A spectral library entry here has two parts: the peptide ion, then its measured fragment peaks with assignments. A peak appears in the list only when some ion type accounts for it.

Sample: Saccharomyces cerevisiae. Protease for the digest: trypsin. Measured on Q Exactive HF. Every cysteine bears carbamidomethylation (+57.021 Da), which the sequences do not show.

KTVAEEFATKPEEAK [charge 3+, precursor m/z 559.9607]
120.081 30 imm F
129.102 100 y1-H2O+
143.118 8 VA-CO internal
147.113 30 y1+
171.112 9 VA internal
199.107 9 PE-CO internal
200.139 12 y2-H2O+
201.123 20 y2-NH3+
212.139 7 b2-H2O+
218.150 16 y2+
227.102 15 PE internal
230.150 8 b2+
259.092 8 EE internal
272.160 6 TVA internal
300.155 15 VAE internal
329.182 12 y3-H2O+
347.192 4 y3+
356.144 20 PEE internal
427.182 14 PEEA internal
484.239 3 KPEE internal
555.275 8 y5-H2O+
573.288 54 y5+
658.339 6 b6+
701.380 7 y6+
802.429 4 y7+
873.465 11 y8+
1020.534 6 y9+
Match confidence: very high

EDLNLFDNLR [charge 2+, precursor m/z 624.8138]
102.055 14 a1+
120.081 34 imm F
175.119 61 y1+
217.082 22 a2+
227.066 48 b2-H2O+
228.134 50 LN internal
245.077 63 b2+
288.203 15 y2+
340.149 16 b3-H2O+
385.219 15 y3-NH3+
402.245 81 y3+
517.273 55 y4+
664.341 100 y5+
777.426 46 y6+
874.442 19 y7-NH3+
891.468 35 y7+
Match confidence: very high

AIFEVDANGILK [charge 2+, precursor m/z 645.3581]
102.055 4 imm E
120.081 100 imm F
129.102 7 y1-H2O+
147.113 8 y1+
157.133 64 a2+
172.072 3 NG internal
185.128 25 b2+
242.186 3 y2-H2O+
243.108 5 ANG internal
249.123 29 FE-CO internal
260.197 14 y2+
277.118 29 FE internal
332.197 5 b3+
358.135 16 DANG internal
376.186 3 FEV internal
430.302 10 y4+
542.294 3 b5-H2O+
544.343 6 y5+
615.382 14 y6+
730.409 13 y7+
829.477 13 y8+
958.519 5 y9+
1105.591 3 y10+
Match confidence: very high

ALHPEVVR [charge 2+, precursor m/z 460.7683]
70.066 20 imm P
86.097 24 imm L/I
110.072 100 imm H
157.134 11 a2+
175.119 25 y1+
199.107 3 PE-CO internal
227.102 14 PE internal
251.150 3 LH internal
300.179 7 y5++
304.177 18 b3-H2O+
322.187 11 b3+
326.171 12 PEV internal
359.703 8 y6-H2O++
368.709 4 y6++
373.255 9 y3+
502.298 7 y4+
582.324 4 y5-NH3+
599.350 61 y5+
736.411 3 y6+
Match confidence: very high